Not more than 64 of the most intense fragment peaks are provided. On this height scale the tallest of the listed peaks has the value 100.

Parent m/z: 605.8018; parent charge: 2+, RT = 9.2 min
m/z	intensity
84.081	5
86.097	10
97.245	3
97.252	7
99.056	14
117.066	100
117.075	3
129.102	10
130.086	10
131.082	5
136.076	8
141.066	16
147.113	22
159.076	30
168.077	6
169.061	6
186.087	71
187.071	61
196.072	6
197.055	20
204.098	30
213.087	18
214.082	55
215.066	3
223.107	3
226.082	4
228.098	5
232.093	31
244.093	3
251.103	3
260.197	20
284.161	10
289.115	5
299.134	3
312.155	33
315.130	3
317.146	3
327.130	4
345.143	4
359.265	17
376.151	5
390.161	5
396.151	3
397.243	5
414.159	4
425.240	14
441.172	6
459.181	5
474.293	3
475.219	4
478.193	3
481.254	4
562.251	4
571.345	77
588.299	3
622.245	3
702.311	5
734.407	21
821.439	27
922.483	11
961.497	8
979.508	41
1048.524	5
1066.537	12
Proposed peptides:
1. [Carbamidomethyl]-SSGTSYPDVLK [moderate, 75%]
2. something else [very low, 25%]
Peak annotations:
84.081	5	K-NH3 immonium
86.097	10	L/I immonium
97.245	3	none
97.252	7	none
99.056	14	none
117.066	100	a1
117.075	3	none
129.102	10	y1-H2O
130.086	10	y1-NH3
131.082	5	internal GT-CO
136.076	8	Y immonium
141.066	16	internal GT-H2O
147.113	22	y1
159.076	30	internal GT
168.077	6	none
169.061	6	none
186.087	71	none
187.071	61	none
196.072	6	none
197.055	20	none
204.098	30	a2
213.087	18	internal PD
214.082	55	b2-H2O
215.066	3	none
223.107	3	internal SY-CO
226.082	4	none
228.098	5	none
232.093	31	b2
244.093	3	none
251.103	3	internal SY
260.197	20	y2
284.161	10	none
289.115	5	b3
299.134	3	none
312.155	33	internal PDV
315.130	3	none
317.146	3	none
327.130	4	none
345.143	4	none
359.265	17	y3
376.151	5	internal YPD
390.161	5	b4
396.151	3	none
397.243	5	none
414.159	4	none
425.240	14	internal PDVL
441.172	6	none
459.181	5	b5-H2O
474.293	3	y4
475.219	4	internal YPDV
478.193	3	none
481.254	4	y9-H2O 2+
562.251	4	none
571.345	77	y5
588.299	3	none
622.245	3	b6-H2O
702.311	5	none
734.407	21	y6
821.439	27	y7
922.483	11	y8
961.497	8	y9-H2O
979.508	41	y9
1048.524	5	y10-H2O
1066.537	12	y10

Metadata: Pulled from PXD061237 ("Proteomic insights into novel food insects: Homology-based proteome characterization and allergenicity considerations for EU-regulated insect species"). Six edible insect species were profiled by nanoflow LC-MS/MS to build homology-based protein databases and detect allergens. The design compares species rather than treatments. The sample: material: dried whole insect powder. The digestion used trypsin. The experiment used Q Exactive HF as its mass spectrometer.